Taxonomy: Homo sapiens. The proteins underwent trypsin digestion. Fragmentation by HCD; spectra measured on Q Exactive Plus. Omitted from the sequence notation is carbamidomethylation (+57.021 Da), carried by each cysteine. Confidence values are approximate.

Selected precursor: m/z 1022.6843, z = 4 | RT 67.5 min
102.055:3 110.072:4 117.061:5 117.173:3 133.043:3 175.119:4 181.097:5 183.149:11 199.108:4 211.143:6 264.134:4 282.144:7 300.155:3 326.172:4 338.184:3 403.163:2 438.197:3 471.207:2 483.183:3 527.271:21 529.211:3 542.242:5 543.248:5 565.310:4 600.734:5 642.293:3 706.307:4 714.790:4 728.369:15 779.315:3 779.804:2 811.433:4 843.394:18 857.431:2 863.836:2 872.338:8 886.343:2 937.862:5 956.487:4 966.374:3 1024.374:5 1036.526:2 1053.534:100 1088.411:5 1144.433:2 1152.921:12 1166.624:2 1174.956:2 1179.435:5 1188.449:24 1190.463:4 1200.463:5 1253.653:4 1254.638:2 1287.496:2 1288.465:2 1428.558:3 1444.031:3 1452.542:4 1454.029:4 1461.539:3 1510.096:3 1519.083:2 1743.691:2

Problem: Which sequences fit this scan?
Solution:
1. HTEDREEGMDVEEGEMGDEEAPTTCSIPIDYNLYR, probability 99%

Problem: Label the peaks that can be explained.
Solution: y8 1053.53 | b21^2 1188.45 | y8^2 527.27 | y6 843.39 | y5 728.37 | b20^2 1152.92 | internal IP-CO 183.15 | b15^2 872.34 | internal PTT-H2O 282.14 | internal IP 211.14 | internal PT-H2O 181.10 | b21-H2O^2 1179.44 | b10 1200.46 | b10^2 600.73 | b16^2 937.86 | b19^2 1088.41 | y1 175.12 | b26-H2O^2 1452.54 | y7 956.49 | internal PT 199.11 | internal PID 326.17 | y10 1253.65 | b12^2 714.79 | Imm-H 110.07 | y4 565.31 | b12 1428.56 | b13^2 779.32 | y2 338.18 | b26^2 1461.54 | b4 483.18 | b17^2 966.37 | Imm-E 102.06 | internal PTT 300.16 | Imm-C(cam) 133.04 | y8-NH3 1036.53 | b20-NH3^2 1144.43 | b15 1743.69 | y9 1166.62 | internal GMDV 403.16 | b15-NH3^2 863.84 | b23^2 1287.50

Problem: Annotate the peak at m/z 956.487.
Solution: m/z 956.487 is labelled y7, which refers to the last 7 residues (IDYNLYR), charge 1+.

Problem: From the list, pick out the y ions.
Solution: y1, y2, y4, y5, y6, y7, y8, y9 and y10.